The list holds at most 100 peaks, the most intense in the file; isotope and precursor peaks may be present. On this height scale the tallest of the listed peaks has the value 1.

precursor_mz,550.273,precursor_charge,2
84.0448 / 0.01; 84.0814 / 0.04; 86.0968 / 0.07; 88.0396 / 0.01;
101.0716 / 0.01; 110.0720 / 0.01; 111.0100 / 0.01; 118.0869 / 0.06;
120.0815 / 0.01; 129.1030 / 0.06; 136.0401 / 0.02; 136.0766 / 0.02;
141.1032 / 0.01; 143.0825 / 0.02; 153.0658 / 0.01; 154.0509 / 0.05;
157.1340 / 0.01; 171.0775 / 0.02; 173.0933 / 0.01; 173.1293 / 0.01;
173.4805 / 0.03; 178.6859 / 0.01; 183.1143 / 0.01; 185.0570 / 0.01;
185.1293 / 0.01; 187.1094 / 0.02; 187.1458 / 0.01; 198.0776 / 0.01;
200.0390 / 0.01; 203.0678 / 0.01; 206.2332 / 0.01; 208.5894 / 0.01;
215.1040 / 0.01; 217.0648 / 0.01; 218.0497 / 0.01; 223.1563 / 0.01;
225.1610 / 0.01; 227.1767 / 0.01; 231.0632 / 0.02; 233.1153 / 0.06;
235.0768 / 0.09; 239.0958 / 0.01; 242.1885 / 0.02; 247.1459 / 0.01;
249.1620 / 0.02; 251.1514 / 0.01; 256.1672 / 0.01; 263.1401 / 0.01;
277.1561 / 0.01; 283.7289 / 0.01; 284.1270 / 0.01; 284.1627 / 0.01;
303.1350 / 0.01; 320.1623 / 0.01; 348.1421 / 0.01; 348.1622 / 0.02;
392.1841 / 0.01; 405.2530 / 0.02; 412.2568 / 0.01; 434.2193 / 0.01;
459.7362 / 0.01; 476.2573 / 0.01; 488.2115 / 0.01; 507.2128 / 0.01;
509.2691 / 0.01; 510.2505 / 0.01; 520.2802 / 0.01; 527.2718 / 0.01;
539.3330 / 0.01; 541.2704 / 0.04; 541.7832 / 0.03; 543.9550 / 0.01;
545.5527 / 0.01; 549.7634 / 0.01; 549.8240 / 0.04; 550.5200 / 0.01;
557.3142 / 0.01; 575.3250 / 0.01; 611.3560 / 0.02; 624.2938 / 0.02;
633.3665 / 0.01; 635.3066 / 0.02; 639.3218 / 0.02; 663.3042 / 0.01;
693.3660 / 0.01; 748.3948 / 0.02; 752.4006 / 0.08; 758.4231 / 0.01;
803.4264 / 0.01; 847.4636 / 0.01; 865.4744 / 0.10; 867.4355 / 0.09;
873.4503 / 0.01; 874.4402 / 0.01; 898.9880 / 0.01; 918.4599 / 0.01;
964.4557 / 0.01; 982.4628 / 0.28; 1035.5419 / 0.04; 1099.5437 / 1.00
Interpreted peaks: 118.0869 [y1 +V], 233.1153 [y2 +D], 348.1421 [y3 +D], 624.2938 [y5 +YL], 865.4744 [y7 +LK], 235.0768 [b2 +SM(ox)], 348.1622 [b3 +L], 476.2573 [b4 +K], 639.3218 [b5 +Y], 320.1623 [b5²⁺], 752.4006 [b6 +L], 867.4355 [b7 +D], 434.2193 [b7²⁺], 982.4628 [b8 +D], 215.1040 [y2-H2O], 847.4636 [y7-H2O], 171.0775 [b2-CH4SO], 217.0648 [b2-H2O], 284.1627 [b3-CH4SO], 412.2568 [b4-CH4SO], 575.3250 [b5-CH4SO], 918.4599 [b8-CH4SO], 964.4557 [b8-H2O], 541.2704 [precursor-H2O²⁺], 1099.5437 [precursor], 392.1841 [internal YLD], 405.2530 [internal LKY], 507.2128 [internal YLDD], 520.2802 [internal KYLD], 84.0814 [immonium K-NH3], 86.0968 [immonium L/I], 88.0396 [immonium D], 136.0766 [immonium Y]
Match: SM(ox)LKYLDDV, secure, 99%
Modifications: oxidation on M2
Chemical formula: C48H78N10O17S
Cleavages seen: 7 of 8
Species: Homo sapiens
Measured neutral mass: 1098.531 Da

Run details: The specimen is from Homo sapiens. Sample conditions: run type: fraction series; strain: SK-N-MC expressing HLA-A*02:01; material: cells; health: Ewing sarcoma; treatment: untreated; extract: HLA class I peptides (bb7.2 immunoprecipitation); fraction: 8. The peptides under study were measured in the absence of a protease digestion step. Recorded on Orbitrap Fusion.